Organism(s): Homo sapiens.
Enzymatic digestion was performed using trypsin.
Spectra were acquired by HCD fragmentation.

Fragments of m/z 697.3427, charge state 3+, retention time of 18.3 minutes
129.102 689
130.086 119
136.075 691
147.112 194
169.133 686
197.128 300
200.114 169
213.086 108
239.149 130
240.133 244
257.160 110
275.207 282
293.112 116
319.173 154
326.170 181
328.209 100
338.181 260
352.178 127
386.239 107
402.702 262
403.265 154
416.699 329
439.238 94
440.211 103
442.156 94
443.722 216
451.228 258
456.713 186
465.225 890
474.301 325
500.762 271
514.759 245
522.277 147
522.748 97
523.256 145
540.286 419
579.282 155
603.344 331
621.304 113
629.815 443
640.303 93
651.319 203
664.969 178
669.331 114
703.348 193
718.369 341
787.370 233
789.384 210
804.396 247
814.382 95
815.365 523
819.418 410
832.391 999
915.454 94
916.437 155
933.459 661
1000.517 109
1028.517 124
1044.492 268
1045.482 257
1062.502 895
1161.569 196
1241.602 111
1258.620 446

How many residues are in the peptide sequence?
Number of residues: 17.

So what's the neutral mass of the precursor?
The m/z less the proton mass (1.00728), all multiplied by 3, is 2089.006 Da.

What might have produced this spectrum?
[Carbamyl]-RKPDYEPVENTDEAQKK
How sure: 0.99

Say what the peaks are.
y1-H2O (129.102); y1-NH3 (130.086); immonium Y (136.075); y1 (147.112); int PV-CO (169.133); int PV (197.128); b1 (200.114); int PD (213.086); int QK (257.160); y2 (275.207); int YE (293.112); int EPV (326.170); b2 (328.209); b5²⁺ (352.178); y3-NH3 (386.239); y3 (403.265); b6²⁺ (416.699); int PVEN (440.211); b7-NH3²⁺ (456.713); b7²⁺ (465.225); y4 (474.301); b8²⁺ (514.759); b4-H2O (522.277); y9-H2O²⁺ (522.748); b4-NH3 (523.256); b4 (540.286); b9²⁺ (579.282); y5 (603.344); y11-NH3²⁺ (621.304); y11²⁺ (629.815); b5 (703.348); y6 (718.369); a6 (804.396); b6-H2O (814.382); b6-NH3 (815.365); y7 (819.418); b6 (832.391); y8-H2O (915.454); y8-NH3 (916.437); y8 (933.459); a8 (1000.517); b8 (1028.517); y9-H2O (1044.492); y9-NH3 (1045.482); y9 (1062.502); y10 (1161.569); y11-NH3 (1241.602); y11 (1258.620)

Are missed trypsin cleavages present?
2 altogether: after R1 and K16.

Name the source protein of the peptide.
ADP-ribosylation factor GTPase-activating protein 3 (ARFGAP3, Q9NP61), residues 404 to 420.

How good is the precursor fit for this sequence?
Using the theoretical m/z of 697.3431, one obtains an error of -0.6 ppm.

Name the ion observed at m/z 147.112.
The ion y1 gives the peak at m/z 147.112; it corresponds to the last residue (K), charge 1+.